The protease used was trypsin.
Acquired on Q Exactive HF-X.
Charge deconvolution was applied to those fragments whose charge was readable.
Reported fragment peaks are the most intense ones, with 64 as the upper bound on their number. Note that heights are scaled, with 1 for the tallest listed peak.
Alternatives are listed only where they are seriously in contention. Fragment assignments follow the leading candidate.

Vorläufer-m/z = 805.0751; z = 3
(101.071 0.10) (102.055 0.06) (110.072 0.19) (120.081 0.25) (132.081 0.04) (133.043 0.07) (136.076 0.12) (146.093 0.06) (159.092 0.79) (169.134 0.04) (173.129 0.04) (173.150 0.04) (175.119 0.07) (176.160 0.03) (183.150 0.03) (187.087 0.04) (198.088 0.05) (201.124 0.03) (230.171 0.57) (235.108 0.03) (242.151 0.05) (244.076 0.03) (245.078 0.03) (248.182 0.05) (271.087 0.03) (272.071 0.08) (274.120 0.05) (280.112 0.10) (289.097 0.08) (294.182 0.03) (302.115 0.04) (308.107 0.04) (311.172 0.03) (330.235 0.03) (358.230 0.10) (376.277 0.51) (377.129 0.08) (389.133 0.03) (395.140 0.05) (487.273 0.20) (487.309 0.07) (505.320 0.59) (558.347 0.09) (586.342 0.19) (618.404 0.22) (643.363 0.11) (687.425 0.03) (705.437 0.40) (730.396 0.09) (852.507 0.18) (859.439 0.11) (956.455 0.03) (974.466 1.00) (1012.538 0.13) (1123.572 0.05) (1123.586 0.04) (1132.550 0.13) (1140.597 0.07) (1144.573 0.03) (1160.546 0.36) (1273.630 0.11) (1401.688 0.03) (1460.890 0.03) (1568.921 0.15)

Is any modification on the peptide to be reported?
Yes, record a TMT 6/10/11-plex tag on the N-terminus, carbamidomethylation on C11 and a TMT 6/10/11-plex tag on K16.

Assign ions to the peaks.
376.277 → y1 +K[+229.1629]
505.320 → y2 +E
618.404 → y3 +I
705.437 → y4 +S
852.507 → y5 +F
1012.538 → y6 +C[+57.0215]
1140.597 → y7 +Q
358.230 → b1 +[+229.1629]-Q
487.273 → b2 +E
586.342 → b3 +V
643.363 → b4 +G
730.396 → b5 +S
859.439 → b6 +E
974.466 → b7 +D
1160.546 → b8 +W
1273.630 → b9 +I
1401.688 → b10 +Q
487.309 → y2-H2O
687.425 → y4-H2O
1123.572 → y7-NH3
956.455 → b7-H2O
330.235 → a1
558.347 → a3
1132.550 → a8
173.129 → internal SI-CO
201.124 → internal SI
235.108 → internal FS
242.151 → internal IQ
245.078 → internal ED
274.120 → internal DW-CO
280.112 → internal C[+57.0215]F-CO
289.097 → internal QC[+57.0215]
302.115 → internal DW
308.107 → internal C[+57.0215]F
377.129 → internal C[+57.0215]FS-H2O
389.133 → internal GSED
395.140 → internal C[+57.0215]FS
101.071 → Imm-Q
102.055 → Imm-E
120.081 → Imm-F
133.043 → Imm-C(cam)
159.092 → Imm-W
230.171 → whole tag

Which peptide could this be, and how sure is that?
[+229.1629]-QEVGSEDWIQC[+57.0215]FSIEK[+229.1629]
Certainty: almost certain

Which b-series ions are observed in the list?
b1, b2, b3, b4, b5, b6, b7, b8, b9 and b10.

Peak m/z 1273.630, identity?
The ion b9 gives the peak at m/z 1273.630; it corresponds to the first 9 residues (QEVGSEDWI), charge 1+.

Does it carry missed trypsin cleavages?
No site was missed.